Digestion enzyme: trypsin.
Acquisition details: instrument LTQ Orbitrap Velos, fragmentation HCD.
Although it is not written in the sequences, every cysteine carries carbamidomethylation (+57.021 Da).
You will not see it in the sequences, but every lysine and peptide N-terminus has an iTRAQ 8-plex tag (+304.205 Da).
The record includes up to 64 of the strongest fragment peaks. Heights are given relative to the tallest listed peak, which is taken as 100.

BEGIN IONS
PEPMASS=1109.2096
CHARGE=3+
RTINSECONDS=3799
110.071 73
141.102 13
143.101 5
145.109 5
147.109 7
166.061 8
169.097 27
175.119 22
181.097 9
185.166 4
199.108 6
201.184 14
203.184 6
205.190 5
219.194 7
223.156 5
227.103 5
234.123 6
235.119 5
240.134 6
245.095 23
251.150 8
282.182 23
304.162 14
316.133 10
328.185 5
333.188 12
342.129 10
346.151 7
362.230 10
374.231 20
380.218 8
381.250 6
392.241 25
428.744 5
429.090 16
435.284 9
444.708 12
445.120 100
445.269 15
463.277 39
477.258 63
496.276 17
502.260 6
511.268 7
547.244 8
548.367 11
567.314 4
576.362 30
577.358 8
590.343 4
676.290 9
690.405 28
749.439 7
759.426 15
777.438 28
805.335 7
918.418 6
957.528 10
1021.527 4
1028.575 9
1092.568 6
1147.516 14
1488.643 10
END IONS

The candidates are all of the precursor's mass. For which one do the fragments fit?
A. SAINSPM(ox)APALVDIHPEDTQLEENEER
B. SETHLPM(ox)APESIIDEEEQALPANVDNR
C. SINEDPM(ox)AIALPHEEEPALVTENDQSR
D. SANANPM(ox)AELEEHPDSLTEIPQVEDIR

A, SAINSPM(ox)APALVDIHPEDTQLEENEER.

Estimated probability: 99%
Explained peaks: y1 175.119, y2 304.162, y4 547.244, y5 676.290, y6 805.335, y7 918.418, y9 1147.516, y12 1488.643, b1 392.241, b2 463.277, b3 576.362, b4 690.405, b5 777.438, b7 1021.527, b8 1092.568, b2-H2O 445.269, b5-H2O 759.426, b7-CH4SO 957.528, b8-CH4SO 1028.575, a2 435.284, a3 548.367, a5 749.439, internal AP-CO 141.102, internal AP 169.097, internal PE-CO 199.108, internal IH-CO 223.156, internal PE 227.103, internal HP 235.119, internal APA 240.134, internal PM(ox) 245.095, internal IH 251.150, internal PAL 282.182, internal PM(ox)A 316.133, internal LVD 328.185, internal PED 342.129, internal PALV 381.250, internal PALVD 496.276, imm H 110.071, b3 isotope 577.358